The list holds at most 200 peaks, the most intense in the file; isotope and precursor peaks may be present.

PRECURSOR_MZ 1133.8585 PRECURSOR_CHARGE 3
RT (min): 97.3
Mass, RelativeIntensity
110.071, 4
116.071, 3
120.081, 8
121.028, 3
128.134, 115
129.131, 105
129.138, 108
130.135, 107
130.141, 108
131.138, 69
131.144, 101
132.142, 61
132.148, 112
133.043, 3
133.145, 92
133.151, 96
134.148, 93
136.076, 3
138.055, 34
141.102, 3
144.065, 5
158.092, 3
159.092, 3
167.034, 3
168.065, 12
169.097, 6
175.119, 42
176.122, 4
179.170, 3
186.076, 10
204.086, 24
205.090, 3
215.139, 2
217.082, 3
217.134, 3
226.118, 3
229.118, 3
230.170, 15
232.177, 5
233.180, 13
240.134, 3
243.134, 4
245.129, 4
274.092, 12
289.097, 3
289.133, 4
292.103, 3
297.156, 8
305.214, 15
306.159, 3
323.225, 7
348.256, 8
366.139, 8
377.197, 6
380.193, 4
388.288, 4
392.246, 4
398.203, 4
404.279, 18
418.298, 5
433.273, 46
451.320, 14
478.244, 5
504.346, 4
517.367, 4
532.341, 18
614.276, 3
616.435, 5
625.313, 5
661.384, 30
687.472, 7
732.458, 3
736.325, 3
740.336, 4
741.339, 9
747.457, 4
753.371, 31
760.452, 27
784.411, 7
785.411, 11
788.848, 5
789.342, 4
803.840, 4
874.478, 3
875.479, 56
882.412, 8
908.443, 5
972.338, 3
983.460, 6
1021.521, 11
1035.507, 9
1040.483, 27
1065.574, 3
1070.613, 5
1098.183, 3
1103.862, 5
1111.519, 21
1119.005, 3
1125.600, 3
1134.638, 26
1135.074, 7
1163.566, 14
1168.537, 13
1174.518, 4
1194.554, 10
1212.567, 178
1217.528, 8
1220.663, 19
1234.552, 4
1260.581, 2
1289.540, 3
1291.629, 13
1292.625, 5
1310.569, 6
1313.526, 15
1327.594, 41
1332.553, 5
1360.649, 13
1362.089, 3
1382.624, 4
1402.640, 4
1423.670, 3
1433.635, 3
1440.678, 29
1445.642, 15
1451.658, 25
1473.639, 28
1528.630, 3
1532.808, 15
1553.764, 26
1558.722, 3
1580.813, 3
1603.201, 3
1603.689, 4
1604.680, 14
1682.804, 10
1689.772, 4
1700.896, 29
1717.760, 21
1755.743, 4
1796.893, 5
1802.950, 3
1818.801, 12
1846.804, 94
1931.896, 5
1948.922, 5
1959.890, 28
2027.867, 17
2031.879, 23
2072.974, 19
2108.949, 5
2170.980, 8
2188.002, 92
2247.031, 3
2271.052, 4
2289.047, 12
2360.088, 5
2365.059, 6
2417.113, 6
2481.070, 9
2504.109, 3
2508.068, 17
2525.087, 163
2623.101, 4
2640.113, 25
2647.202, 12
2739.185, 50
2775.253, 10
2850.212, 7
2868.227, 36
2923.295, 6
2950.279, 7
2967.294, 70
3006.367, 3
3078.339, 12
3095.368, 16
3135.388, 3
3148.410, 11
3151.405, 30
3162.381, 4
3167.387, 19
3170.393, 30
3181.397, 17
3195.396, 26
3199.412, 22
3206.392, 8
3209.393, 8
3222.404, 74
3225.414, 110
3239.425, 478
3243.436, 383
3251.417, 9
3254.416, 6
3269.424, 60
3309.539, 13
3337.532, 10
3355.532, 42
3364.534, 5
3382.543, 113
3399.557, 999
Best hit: no confident match
Neutral mass: 3398.554 Da

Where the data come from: This one is from Rattus norvegicus. Cleavage enzyme: trypsin. Analysis was carried out on Q Exactive HF.